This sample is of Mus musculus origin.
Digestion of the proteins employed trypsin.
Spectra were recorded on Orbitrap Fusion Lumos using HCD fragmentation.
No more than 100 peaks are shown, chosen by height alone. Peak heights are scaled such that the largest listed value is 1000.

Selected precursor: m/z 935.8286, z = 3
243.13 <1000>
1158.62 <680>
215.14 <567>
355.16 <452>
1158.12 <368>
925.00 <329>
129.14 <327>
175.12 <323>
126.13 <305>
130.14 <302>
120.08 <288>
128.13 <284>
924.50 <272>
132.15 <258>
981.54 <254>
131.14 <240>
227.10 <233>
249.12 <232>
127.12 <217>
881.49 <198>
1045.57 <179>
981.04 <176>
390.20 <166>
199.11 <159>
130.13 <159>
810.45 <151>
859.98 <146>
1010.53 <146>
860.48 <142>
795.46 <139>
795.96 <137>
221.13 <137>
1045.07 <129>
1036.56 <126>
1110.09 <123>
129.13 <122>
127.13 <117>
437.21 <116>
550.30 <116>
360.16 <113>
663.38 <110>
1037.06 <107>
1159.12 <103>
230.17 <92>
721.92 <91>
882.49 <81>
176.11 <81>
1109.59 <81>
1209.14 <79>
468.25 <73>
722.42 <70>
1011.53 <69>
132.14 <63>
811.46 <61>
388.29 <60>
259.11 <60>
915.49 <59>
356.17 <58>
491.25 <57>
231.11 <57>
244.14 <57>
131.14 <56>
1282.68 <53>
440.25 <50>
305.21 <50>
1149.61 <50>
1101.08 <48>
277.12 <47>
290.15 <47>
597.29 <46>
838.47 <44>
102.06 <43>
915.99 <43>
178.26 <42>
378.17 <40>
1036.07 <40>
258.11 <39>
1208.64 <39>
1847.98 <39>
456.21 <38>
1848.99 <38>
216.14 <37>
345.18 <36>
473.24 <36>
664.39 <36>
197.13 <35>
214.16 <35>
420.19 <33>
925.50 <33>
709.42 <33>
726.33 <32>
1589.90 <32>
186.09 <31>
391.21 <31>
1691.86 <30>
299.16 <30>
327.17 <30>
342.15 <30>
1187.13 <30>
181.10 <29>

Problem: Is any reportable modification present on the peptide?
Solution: Yes, modified as follows: a TMTpro tag on K12.

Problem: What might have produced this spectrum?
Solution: IEFTPEQIEEFK[+304.2071]EAFLLFDR
Chance of being right: 99%
Other candidates: none

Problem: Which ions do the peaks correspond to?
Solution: y1 (175.12), y2 (290.15), y3 (437.21), y4 (550.30), y5 (663.38), y6 (810.45), y7 (881.49), y8 (1010.53), y9(2+) (721.92), y10 (1589.90), y10(2+) (795.46), y11(2+) (859.98), y12 (1847.98), y12(2+) (924.50), y13(2+) (981.04), y14(2+) (1045.07), y15(2+) (1109.59), y16(2+) (1158.12), y17(2+) (1208.64), b2 (243.13), b3 (390.20), b4 (491.25), y3-NH3 (420.19), y12-H2O(2+) (915.49), y14-H2O(2+) (1036.07), y14-NH3(2+) (1036.56), y15-NH3(2+) (1101.08), y16-NH3(2+) (1149.61), b4-H2O (473.24), a2 (215.14), int TP-H2O (181.10), int TP (199.11), int FT-CO (221.13), int PE (227.10), int FT-H2O (231.11), int FT (249.12), int EQ (258.11), int EF-H2O (259.11), int EF (277.12), int PEQ (355.16), int EFT-H2O (360.16), int EFT (378.17), int TPEQ (456.21), int PEQI (468.25), int PEQIE (597.29), int EFK[+304.2071] (709.42), int PEQIEE (726.33), int EEFK[+304.2071] (838.47), E immonium (102.06), F immonium (120.08), cleaved tag (305.21), reporter (126.13), reporter (127.12), reporter (127.13), reporter (128.13), reporter (129.13), reporter (129.14), reporter (130.13), reporter (130.14), reporter (131.14), reporter (131.14), reporter (132.14), reporter (132.15), a2 isotope (216.14), b2 isotope (244.14), int PEQ isotope (356.17), b3 isotope (391.21), y5 isotope (664.39), y9(2+) isotope (722.42), y10(2+) isotope (795.96), y6 isotope (811.46), y11(2+) isotope (860.48), y7 isotope (882.49), y12-H2O(2+) isotope (915.99), y12(2+) isotope (925.00), y12(2+) 2nd isotope (925.50), y13(2+) isotope (981.54), y8 isotope (1011.53), y14-NH3(2+) isotope (1037.06), y14(2+) isotope (1045.57), y15(2+) isotope (1110.09), y16(2+) isotope (1158.62), y16(2+) 2nd isotope (1159.12), y17(2+) isotope (1209.14), y12 isotope (1848.99)

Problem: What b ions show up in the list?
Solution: b2, b3 and b4.

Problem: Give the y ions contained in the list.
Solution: y1, y2, y3, y4, y5, y6, y7, y8, y9, y10, y11, y12, y13, y14, y15, y16 and y17.

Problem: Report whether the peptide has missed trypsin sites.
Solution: 1 missed: after K12.